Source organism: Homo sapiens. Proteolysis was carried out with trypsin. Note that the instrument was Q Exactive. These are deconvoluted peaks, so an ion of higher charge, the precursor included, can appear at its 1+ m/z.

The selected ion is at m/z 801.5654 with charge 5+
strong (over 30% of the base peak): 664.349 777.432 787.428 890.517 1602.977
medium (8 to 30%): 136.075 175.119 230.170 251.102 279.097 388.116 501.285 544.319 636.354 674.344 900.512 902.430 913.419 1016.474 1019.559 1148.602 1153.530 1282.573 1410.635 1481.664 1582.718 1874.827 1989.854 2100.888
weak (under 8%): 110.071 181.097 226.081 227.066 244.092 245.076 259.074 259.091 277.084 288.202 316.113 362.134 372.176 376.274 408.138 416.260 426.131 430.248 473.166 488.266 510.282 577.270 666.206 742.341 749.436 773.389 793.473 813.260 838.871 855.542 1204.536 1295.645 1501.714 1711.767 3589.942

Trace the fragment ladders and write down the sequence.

The precursor ion at m/z 801.5654 carries charge 5+, so its neutral mass is 4002.791 Da.

y ions read from the C-terminal end; the starting point is water plus a proton (19.018):
y1 175.119: +156.101 = R
y2 288.202: +113.083 = L/I
y3 416.260: +128.058 = Q
y4 544.319: +128.059 = Q
y6 773.389: +229.070 = perhaps D + N (order unknown)
y7 902.430: +129.041 = E
y8 1016.474: +114.044 = N
y9 1153.530: +137.056 = H
y10 1282.573: +129.043 = E
y11 1410.635: +128.062 = Q
y12 1481.664: +71.029 = A
y13 1582.718: +101.054 = T
y14 1711.767: +129.049 = E
y15 1874.827: +163.060 = Y
y16 1989.854: +115.027 = D
Mass difference, last y ion to MH+: 2013.94 = an unresolved gap

b ladder (N-terminus first), start = proton (1.007):
b2 430.248: +429.241 = perhaps A + E, after taking off the terminal +229.16 (order unknown)
b3 501.285: +71.037 = A
b4 664.349: +163.064 = Y
b5 777.432: +113.083 = L/I
b6 890.517: +113.085 = L/I
b7 1019.559: +129.042 = E
b8 1148.602: +129.043 = E
b9 1295.645: +147.043 = M(+15.99)

From b 1295.645, y 1989.854 and the neutral mass: 719.31 = an unresolved gap

Combined: {429.241}AYLLEEM(ox){719.31}DYETAQEHNE{229.070}QQLR. These steps give only the mass of each gap. Each L may be isoleucine.

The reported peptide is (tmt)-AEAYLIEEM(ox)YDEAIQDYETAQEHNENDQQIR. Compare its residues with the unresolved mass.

Gap 429.241 -> (tmt)-AE (429.243)
Gap 719.31 -> YDEAIQ (719.313)
Gap 229.070 -> ND (229.070)
The whole peptide comes to 4002.790 Da, against 4002.791 measured.

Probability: 99%
Assignments: 175.119 is y1; 288.202 is y2; 416.260 is y3; 544.319 is y4; 773.389 is y6; 902.430 is y7; 1016.474 is y8; 1153.530 is y9; 577.270 is y9^2+; 1282.573 is y10; 1410.635 is y11; 1481.664 is y12; 1582.718 is y13; 1711.767 is y14; 1874.827 is y15; 1989.854 is y16; 430.248 is b2; 501.285 is b3; 664.349 is b4; 777.432 is b5; 890.517 is b6; 1019.559 is b7; 1148.602 is b8; 1295.645 is b9; 2100.888 is y17-NH3; 636.354 is a4; 749.436 is a5; 227.066 is internal DE-H2O; 244.092 is internal QD; 245.076 is internal DE; 251.102 is internal YD-CO; 259.074 is internal EM(ox)-H2O; 259.091 is internal EE; 277.084 is internal EM(ox); 279.097 is internal YD; 316.113 is internal DEA; 372.176 is internal IEE; 408.138 is internal YDE; 426.131 is internal M(ox)YD; 110.071 is imm(H); 136.075 is imm(Y); 230.170 is intact tag